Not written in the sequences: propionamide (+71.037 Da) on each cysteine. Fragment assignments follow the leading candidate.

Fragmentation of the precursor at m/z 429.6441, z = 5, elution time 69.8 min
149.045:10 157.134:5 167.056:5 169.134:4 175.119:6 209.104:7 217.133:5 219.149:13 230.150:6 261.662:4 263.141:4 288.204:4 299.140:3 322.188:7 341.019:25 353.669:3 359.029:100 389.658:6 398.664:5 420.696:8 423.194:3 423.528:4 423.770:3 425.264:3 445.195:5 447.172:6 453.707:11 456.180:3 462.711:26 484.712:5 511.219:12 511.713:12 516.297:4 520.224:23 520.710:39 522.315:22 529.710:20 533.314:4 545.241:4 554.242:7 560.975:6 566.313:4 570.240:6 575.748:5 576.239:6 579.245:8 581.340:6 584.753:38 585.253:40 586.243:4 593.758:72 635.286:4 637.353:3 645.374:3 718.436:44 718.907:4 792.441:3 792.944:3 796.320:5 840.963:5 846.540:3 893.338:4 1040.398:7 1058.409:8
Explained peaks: y1 +R at 175.12; y2 +L at 288.20; y3 +H at 425.26; y4 +P at 522.32; y4++ at 261.66; y6 +PV at 718.44; y7 +K at 846.54; y7++ at 423.77; y10++ +DVT at 581.34; y11++ +Q at 645.37; y12++ +F at 718.91; y13++ +F at 792.44; y14++ +P at 840.96; y14+++ at 560.98; y13++ M+1 at 792.94
Candidate: AALAHPFFQDVTKPVPHLR
Reliability: confident
Modified residues: none
Matched intensity: 16%
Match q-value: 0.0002
Precursor neutral mass: 2143.184 Da
Stretches of unproven order: A1-H5, D10-T12, P14-V15

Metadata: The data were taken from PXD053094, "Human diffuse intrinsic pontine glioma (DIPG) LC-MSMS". The sample comes from Homo sapiens. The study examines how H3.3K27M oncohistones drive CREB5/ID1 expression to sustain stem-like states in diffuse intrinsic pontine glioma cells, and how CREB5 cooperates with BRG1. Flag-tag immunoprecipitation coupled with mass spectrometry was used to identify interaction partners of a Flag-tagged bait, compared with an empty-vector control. The sample: material: anti-Flag immunoprecipitate from whole-cell lysate; extract: Flag affinity pull-down, SDS-PAGE gel bands. The digestion used trypsin. How were the spectra acquired? On Q Exactive HF, using HCD.